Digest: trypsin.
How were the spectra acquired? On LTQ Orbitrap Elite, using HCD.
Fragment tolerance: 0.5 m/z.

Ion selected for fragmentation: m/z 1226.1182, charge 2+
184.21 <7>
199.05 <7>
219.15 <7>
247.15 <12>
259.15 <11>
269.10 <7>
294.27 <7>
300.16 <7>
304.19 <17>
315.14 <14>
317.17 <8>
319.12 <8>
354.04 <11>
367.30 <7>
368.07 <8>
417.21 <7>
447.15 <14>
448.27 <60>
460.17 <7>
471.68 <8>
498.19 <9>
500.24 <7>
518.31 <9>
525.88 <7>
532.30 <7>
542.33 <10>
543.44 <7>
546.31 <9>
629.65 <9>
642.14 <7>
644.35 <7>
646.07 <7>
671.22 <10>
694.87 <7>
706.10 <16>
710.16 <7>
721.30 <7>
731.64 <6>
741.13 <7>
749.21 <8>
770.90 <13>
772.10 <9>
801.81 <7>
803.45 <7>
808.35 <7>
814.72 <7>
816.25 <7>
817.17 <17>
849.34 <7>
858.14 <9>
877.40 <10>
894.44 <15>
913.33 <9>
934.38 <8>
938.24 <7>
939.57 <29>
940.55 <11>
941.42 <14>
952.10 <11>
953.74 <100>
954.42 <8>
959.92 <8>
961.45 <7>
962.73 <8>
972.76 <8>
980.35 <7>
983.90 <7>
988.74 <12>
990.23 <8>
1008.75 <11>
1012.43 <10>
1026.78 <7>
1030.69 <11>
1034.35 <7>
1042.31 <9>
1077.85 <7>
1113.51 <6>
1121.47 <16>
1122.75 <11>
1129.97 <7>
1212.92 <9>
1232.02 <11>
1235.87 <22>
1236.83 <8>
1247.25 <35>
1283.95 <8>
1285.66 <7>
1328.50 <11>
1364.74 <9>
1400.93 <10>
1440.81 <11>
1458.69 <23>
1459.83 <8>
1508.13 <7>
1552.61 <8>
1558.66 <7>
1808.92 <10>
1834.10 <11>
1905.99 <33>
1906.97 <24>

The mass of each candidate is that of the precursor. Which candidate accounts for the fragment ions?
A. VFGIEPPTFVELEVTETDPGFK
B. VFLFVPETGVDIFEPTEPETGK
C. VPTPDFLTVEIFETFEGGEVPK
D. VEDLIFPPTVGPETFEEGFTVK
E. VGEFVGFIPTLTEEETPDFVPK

The answer is A, VFGIEPPTFVELEVTETDPGFK. Matching b and y ions: 15 for A, 6 for B, 4 for C, 7 for D and 6 for E.

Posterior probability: 99%
Fragment ions: 953.74 y17^2; 448.27 y4; 1905.99 y17; 1906.97 y17 M+1; 1458.69 b13; 304.19 b3; 894.44 y8; 247.15 b2; 1440.81 b13-18; 877.40 y8-17; 1808.92 y16; 518.31 a5; 1364.74 y12; 546.31 b5; 1459.83 b13 M+1; 294.27 y2; 219.15 a2; 417.21 b4